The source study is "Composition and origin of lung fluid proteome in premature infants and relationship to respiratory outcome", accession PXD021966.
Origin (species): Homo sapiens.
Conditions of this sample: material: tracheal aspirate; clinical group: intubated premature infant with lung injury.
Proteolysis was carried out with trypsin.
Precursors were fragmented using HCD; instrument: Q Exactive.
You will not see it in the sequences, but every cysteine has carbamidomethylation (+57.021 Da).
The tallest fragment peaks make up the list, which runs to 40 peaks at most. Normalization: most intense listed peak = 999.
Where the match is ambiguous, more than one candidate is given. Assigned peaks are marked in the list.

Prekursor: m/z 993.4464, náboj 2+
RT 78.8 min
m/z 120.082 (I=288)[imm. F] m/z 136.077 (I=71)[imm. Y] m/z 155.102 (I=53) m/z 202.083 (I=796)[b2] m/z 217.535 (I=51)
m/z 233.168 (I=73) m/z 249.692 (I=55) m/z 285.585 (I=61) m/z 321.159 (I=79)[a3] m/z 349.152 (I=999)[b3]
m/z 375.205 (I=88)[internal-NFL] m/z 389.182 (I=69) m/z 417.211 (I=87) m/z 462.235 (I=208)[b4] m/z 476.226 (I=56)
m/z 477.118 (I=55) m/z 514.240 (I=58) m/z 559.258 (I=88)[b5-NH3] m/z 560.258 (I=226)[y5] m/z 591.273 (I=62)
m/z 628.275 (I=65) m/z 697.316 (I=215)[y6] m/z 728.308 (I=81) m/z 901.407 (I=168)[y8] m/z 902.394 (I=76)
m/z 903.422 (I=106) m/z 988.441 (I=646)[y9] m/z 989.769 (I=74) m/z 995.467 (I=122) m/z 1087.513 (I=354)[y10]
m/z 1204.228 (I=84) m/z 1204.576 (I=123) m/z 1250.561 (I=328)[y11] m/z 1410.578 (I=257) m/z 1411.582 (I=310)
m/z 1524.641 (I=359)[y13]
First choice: SNFLNCYVSGFHPSDIE (prob. 99%)
Mods: only the fixed ones; Elemental formula: C88H124N22O29S; Theoretical neutral mass: 1984.8625 Da; Precursor mass error: +7.9 ppm; Matched intensity: 71%; Source protein: Beta-2-microglobulin (B2M, P61769); Residues: 40-56; Measured neutral mass: 1984.878 Da; Specificity: one end was not made by the enzyme; Order not fixed by the main ion series: S1-N2, N5-C6, G10-F11, P13-E17